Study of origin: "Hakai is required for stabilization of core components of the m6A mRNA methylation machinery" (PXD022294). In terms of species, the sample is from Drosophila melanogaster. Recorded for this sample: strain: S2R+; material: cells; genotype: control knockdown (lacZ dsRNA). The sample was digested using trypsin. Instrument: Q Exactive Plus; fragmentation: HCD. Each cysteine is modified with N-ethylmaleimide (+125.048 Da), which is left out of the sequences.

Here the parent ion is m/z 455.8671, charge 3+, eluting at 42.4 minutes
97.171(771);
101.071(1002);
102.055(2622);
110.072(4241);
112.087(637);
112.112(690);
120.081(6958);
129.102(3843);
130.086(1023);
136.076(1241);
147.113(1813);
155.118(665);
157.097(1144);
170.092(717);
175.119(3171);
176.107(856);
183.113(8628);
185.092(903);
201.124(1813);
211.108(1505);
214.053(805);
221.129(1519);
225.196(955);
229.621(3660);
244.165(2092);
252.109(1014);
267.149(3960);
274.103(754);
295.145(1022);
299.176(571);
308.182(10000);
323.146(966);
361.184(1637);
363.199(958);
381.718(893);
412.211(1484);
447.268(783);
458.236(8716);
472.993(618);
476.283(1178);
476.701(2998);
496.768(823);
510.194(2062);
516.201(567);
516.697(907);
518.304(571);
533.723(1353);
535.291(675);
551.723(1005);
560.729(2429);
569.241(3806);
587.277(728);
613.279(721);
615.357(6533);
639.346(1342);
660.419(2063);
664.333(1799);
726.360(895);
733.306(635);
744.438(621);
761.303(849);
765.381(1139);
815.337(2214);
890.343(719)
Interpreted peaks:
- 102.055: a1
- 110.072: imm(H)
- 112.087: imm(R-NH3)
- 175.119: y1
- 201.124: a2
- 211.108: b2-H2O
- 229.621: y4²⁺
- 323.146: int. ANH
- 361.184: y3
- 458.236: y4
- 476.701: y7²⁺
- 533.723: y8²⁺
- 560.729: y9-NH3²⁺
- 569.241: y9²⁺
- 587.277: y5
- 761.303: b6-H2O
- 815.337: y6
- 890.343: b7-H2O
Top hit: EVANHCEPGER 99%
Modifications: only the fixed ones
Formula: C55H84N18O21S
Precursor mass error: +1.1 ppm
Bonds covered: 8 of 10
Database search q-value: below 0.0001
Order not shown by the fragments: E1-V2, G9-E10